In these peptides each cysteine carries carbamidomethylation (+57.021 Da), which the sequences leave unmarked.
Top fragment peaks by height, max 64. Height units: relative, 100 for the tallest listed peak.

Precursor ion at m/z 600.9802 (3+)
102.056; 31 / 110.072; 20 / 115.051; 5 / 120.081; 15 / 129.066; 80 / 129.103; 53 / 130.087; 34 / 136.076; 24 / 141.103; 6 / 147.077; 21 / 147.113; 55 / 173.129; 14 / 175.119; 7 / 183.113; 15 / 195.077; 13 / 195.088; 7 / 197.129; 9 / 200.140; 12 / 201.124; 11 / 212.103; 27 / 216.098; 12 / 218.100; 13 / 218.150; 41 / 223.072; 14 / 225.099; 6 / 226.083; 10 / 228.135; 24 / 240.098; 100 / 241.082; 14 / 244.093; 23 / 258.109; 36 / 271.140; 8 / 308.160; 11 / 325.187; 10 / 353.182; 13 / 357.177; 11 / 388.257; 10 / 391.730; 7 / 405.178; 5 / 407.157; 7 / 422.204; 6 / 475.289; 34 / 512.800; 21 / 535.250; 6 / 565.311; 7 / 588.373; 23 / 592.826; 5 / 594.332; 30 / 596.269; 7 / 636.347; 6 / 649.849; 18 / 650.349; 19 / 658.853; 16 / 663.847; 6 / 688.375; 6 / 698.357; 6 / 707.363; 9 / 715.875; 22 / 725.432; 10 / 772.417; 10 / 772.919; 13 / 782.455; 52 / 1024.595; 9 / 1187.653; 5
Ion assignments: y(1) at 147.113; y(2) at 218.150; y(4) at 388.257; y(5) at 475.289; y(6) at 588.373; y(7) at 725.432; y(8) at 782.455; y(8) 2+ at 391.730; y(9) at 1024.595; y(9) 2+ at 512.800; y(10) at 1187.653; y(10) 2+ at 594.332; y(11) 2+ at 658.853; y(12) 2+ at 715.875; y(13) 2+ at 772.417; b(2) at 258.109; y(1)-H2O at 129.103; y(1)-NH3 at 130.087; y(2)-H2O at 200.140; y(2)-NH3 at 201.124; y(11)-H2O 2+ at 649.849; y(12)-NH3 2+ at 707.363; b(2)-H2O at 240.098; b(2)-NH3 at 241.082; b(3)-H2O at 353.182; b(5)-H2O at 596.269; a(1) at 102.056; internal GH at 195.088; internal NE-CO at 216.098; internal NE-H2O at 226.083; internal LN at 228.135; internal NE at 244.093; internal LNE at 357.177; internal NEY at 407.157; internal EYK(+114.04) at 535.250; immonium H at 110.072; immonium Y at 136.076; y(11)-H2O 2+ 13C at 650.349; y(13) 2+ 13C at 772.919
Best hit: EQLNEYK(+114.04)GHLSGLAK [99%]
Modifications: a diglycine remnant of ubiquitin on K7 | Precursor mass error: +1.2 ppm | Explained intensity: 73% | Taxon: Homo sapiens | Observed mass: 1799.919 Da | Residues whose order the peaks leave open: E1-Q2, G12-L13

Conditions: The sample was sourced from Homo sapiens. Recorded for this sample: strain: U2OS; material: cells; treatment: MG132 (proteasome inhibitor); dose: 10 µM; time: 4 h; medium: DMEM with 10% fetal bovine serum; extract: diGly (K-ε-GG) antibody enrichment; fraction: pool P2. The protease used was trypsin. Measured on Q Exactive (HCD).